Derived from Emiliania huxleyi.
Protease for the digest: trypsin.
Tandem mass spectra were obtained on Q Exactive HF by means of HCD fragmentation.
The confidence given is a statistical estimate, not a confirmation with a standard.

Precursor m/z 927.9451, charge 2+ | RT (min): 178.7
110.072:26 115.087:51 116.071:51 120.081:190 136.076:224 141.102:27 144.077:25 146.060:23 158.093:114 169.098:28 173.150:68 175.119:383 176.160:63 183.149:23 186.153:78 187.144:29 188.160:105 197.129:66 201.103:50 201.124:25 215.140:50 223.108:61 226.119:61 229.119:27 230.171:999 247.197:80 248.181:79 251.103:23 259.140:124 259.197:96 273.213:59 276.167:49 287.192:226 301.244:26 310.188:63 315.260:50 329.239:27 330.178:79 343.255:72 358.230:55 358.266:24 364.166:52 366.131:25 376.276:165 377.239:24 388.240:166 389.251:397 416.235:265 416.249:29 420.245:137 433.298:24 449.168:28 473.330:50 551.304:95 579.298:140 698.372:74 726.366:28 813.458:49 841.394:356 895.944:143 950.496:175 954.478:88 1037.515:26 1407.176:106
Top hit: (+229.16)-GEYFDLM(+15.99)SYDLTR (99%)
Mods: a TMT 6/10/11-plex tag on the N-terminus and oxidation on M7
Formula: C80[13C]4H124N17[15N]O27S
Monoisotopic mass: 1853.8709 Da
Bond coverage: 9 of 12
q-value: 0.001
Precursor neutral mass: 1853.876 Da
Fragment ions: 120.081 (imm. F), 136.076 (imm. Y), 158.093 (y1-NH3), 175.119 (y1), 187.144 (int LT-CO), 197.129 (int LT-H2O), 201.124 (int DL-CO), 215.140 (int LT), 223.108 (int SY-CO), 229.119 (int DL), 230.171 (whole tag), 251.103 (int SY), 259.140 (y2-NH3), 259.197 (a1), 276.167 (y2), 287.192 (b1), 366.131 (int SYD), 388.240 (a2), 389.251 (y3), 416.235 (b2), 551.304 (a3), 579.298 (b3), 698.372 (a4), 726.366 (b4), 841.394 (b5), 895.944 (p-CH4SO^2), 950.496 (y8-CH4SO), 954.478 (b6), 1037.515 (b7-CH4SO)